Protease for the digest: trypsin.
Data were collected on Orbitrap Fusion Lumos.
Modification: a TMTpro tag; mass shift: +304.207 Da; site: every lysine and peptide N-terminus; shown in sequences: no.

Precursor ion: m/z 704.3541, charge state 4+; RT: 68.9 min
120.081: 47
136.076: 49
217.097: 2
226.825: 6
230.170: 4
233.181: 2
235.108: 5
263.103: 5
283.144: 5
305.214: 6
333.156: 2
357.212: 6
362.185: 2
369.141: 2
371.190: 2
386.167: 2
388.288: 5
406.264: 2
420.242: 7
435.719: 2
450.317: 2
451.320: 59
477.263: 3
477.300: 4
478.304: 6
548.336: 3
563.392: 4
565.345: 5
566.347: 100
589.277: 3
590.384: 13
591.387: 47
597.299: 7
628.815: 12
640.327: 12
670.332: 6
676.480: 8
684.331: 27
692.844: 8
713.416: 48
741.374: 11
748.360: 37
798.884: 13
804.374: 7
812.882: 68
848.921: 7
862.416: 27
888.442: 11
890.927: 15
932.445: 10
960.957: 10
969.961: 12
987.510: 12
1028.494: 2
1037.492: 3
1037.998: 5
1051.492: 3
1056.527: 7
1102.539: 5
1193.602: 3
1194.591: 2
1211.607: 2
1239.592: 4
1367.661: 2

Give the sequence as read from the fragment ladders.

The precursor is at m/z 704.3541, its charge is 4+, and its neutral mass is 2813.387 Da.

The y-ion series, read from the C-terminus, with a start of 19.018 (water plus a proton):
y1 451.320: +432.302 = K(+304.21)
y2 566.347: +115.027 = D
y3 713.416: +147.069 = F
Last y ion to whole peptide (MH+): 2100.98 = an open gap

The b ladder begins at 1.007 (a proton) and is read from the N-terminus:
b1 420.242: +419.235 = D with the terminal +304.21
b2 477.263: +57.021 = G
b3 640.327: +163.064 = Y
b4 741.374: +101.047 = T
b5 888.442: +147.068 = F
b6 987.510: +99.068 = V
b7 1102.539: +115.029 = perhaps D
b8 1239.592: +137.053 = H
b9 1367.661: +128.069 = Q

b 1367.661 plus y 713.416 differs from the neutral mass plus two protons by 734.32 = an open gap

These singly charged ions give only part of the sequence: DGYTFV<gap 115.029>HQ<gap 734.32>FDK.

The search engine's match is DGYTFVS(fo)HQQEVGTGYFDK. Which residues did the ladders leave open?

S(fo) accounts for the 115.029 gap (calc. 115.027).
QEVGTGY accounts for the 734.32 gap (calc. 734.324).
Total: 2813.379 Da calculated, 2813.387 Da from the precursor.

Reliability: 0.85
Peak assignments:
120.08 → F immonium
136.08 → Y immonium
235.11 → internal-FD-CO
263.10 → internal-FD
305.21 → tag ion
357.21 → y3^2+
386.17 → internal-QQE
420.24 → b1
451.32 → y1
477.26 → b2
548.34 → y2-H2O
566.35 → y2
640.33 → b3
684.33 → b9^2+
713.42 → y3
741.37 → b4
748.36 → b10^2+
804.37 → b11-NH3^2+
812.88 → b11^2+
862.42 → b12^2+
888.44 → b5
890.93 → b13^2+
932.45 → b14-H2O^2+
960.96 → b15-H2O^2+
969.96 → b15^2+
987.51 → b6
1051.49 → b16^2+
1102.54 → b7
1211.61 → a8
1239.59 → b8
1367.66 → b9